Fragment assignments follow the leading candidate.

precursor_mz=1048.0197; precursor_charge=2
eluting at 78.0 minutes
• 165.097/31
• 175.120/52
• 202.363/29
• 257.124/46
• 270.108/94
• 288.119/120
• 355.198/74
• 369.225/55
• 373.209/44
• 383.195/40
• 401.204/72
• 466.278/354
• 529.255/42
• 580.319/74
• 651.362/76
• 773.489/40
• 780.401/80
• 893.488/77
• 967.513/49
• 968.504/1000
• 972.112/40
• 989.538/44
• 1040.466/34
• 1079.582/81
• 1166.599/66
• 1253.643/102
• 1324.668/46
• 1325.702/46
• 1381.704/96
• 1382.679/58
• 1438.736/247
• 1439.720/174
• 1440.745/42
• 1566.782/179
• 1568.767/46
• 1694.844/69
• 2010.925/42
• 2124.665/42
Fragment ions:
- 175.120: y1+
- 257.124: int. QQ
- 270.108: b3-H2O+
- 288.119: b3+
- 369.225: y3+
- 373.209: a4+
- 383.195: b4-H2O+
- 401.204: b4+
- 466.278: y4+
- 529.255: b5+
- 580.319: y5+
- 651.362: y6+
- 780.401: y7+
- 893.488: y8+
- 1079.582: y10+
- 1166.599: y11+
- 1253.643: y12+
- 1324.668: y13+
- 1381.704: y14+
- 1438.736: y15+
- 1566.782: y16+
- 1694.844: y17+
Proposed peptides:
1. ESAIQQGGASSSVLEANPPPR | 99%
Elemental formula: C87H143N27O33
Matched intensity: 54%
Neutral mass: 2094.025 Da

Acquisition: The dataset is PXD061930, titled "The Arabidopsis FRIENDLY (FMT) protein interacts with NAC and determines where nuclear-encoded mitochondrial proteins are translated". The sample comes from Arabidopsis thaliana. The study asks which proteins are near the Arabidopsis FRIENDLY (FMT) protein during translation, using TurboID proximity labelling. Seedlings expressing Turbo-FMT or the Turbo-YFP control were labelled with biotin, with or without prior cycloheximide to block translation. Biotinylated proteins were purified and identified by LC-MS/MS. Recorded for this sample: material: seedlings; time: 8 days growth, 6 h biotin labelling; medium: liquid medium; extract: streptavidin-purified biotinylated proteins, on-bead trypsin digest. The proteins were cleaved with trypsin. Acquired on Q Exactive Plus.